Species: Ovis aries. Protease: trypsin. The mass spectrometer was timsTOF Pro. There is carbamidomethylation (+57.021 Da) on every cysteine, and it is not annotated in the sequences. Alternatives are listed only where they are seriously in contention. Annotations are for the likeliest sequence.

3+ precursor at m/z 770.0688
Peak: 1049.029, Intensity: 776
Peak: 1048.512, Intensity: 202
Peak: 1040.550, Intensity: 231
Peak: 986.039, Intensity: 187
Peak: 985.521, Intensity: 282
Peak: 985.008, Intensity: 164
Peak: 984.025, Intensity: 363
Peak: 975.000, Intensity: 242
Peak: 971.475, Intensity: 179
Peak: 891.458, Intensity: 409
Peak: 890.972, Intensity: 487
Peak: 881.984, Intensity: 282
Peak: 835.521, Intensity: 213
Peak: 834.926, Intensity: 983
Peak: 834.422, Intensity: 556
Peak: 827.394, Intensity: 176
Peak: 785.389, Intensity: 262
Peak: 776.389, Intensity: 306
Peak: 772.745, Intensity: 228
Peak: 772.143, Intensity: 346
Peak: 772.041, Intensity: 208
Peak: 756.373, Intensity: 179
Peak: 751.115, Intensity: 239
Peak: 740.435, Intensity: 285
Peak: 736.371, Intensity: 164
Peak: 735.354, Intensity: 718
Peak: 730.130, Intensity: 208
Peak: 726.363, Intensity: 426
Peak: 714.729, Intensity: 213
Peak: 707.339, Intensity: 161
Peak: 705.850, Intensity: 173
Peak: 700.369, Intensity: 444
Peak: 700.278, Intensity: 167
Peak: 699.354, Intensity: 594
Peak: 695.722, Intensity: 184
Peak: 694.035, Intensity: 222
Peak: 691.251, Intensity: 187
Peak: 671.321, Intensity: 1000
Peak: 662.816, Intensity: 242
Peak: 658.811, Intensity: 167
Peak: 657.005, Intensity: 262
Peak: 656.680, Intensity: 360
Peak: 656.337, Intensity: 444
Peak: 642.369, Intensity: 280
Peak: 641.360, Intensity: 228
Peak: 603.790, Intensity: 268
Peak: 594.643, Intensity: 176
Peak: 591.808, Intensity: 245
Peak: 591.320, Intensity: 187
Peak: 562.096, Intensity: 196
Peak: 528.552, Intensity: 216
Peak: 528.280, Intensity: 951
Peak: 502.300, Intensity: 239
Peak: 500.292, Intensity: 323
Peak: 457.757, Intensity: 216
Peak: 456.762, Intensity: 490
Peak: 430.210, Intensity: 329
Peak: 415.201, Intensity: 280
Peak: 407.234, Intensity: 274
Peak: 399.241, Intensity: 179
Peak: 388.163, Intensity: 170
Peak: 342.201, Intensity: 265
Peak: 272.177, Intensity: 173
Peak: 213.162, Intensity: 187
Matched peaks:
mz,ion
456.76,y8++
591.32,y11++ +GPD
671.32,y12++ +C
735.35,y13++ +Q
834.42,y15++ +VV
890.97,y16++ +I
984.03,y17++ +W
656.34,y17+++
1048.51,y18++ +E
699.35,y18+++
213.16,b2 +LV
342.20,b3 +E
528.28,b4 +W
641.36,b5 +I
740.44,b6 +V
662.82,y12-NH3++
726.36,y13-H2O++
776.39,y14-NH3++
975.00,y17-H2O++
388.16,int(VQC)
399.24,int(WIV)
834.93,y15++ 13C
Peptide: LVEWIVVQCGPDVGRPDRGR (prob. 90%)
Molecular formula: C100H162N32O29S | Monoisotopic mass: 2307.1906 Da | Precursor mass error: -2.6 ppm | Bond coverage: 9 of 19 | Precursor neutral mass: 2307.185 Da